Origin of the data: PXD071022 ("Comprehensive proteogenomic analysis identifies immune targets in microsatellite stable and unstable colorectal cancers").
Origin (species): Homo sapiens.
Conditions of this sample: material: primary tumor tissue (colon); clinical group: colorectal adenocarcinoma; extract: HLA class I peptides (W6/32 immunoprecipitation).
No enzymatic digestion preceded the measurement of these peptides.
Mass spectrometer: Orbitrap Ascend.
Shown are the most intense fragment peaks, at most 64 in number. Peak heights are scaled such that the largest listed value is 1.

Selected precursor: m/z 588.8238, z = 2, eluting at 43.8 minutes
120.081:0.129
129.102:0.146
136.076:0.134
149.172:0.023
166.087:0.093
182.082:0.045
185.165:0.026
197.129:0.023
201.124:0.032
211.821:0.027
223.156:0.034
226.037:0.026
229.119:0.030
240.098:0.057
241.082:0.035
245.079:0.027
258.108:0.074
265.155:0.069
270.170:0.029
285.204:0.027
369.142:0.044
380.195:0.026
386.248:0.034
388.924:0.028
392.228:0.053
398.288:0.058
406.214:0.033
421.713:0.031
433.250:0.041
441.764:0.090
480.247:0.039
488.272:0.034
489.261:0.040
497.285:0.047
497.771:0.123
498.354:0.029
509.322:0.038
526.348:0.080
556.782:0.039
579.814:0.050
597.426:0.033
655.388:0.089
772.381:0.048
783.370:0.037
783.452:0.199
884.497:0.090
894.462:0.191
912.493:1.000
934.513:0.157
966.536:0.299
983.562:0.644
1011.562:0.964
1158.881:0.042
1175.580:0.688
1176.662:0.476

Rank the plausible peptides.
  RKLQEQEVF, near certain

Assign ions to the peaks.
Imm-F 120.081
y1 166.087
int(EV-28) 201.124
int(EV) 229.119
int(QE-18) 240.098
int(QE) 258.108
y2 265.155
b2 285.204
b6(2+) 392.228
b3 398.288
b8-17(2+) 497.771
a4 498.354
b4-17 509.322
b4 526.348
p-18(2+) 579.814
b5 655.388
b6 783.452
a7 884.497
b7 912.493
a8 983.562
b8 1011.562